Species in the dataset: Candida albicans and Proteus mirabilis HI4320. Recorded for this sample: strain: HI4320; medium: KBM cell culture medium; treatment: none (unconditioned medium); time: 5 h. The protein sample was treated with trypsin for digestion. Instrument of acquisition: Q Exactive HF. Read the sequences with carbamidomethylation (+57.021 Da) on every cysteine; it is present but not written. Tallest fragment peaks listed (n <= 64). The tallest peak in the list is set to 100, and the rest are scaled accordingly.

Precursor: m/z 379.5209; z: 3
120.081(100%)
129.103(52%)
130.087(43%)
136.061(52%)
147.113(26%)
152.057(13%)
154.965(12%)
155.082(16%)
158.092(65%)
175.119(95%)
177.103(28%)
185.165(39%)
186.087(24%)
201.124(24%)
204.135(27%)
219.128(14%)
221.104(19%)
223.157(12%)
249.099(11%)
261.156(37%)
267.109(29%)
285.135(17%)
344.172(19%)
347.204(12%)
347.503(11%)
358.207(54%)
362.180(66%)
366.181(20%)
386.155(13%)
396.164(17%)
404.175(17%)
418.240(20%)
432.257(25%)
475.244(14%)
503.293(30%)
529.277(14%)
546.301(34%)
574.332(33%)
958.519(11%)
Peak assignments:
147.11,y1 +K
204.14,y2 +G
261.16,y3 +G
358.21,y4 +P
366.18,b3 +VEH
129.10,y1-H2O
130.09,y1-NH3
201.12,a2
120.08,imm. F
Match: VEHHFEPGGK (confident, 99%)
Theoretical neutral mass: 1135.5411 Da
Protein match: Na(+)-translocating NADH-quinone reductase subunit B (nqrB, B4EUT5)
Protein positions: 10-19
Organism: Proteus mirabilis
Measured neutral mass: 1135.541 Da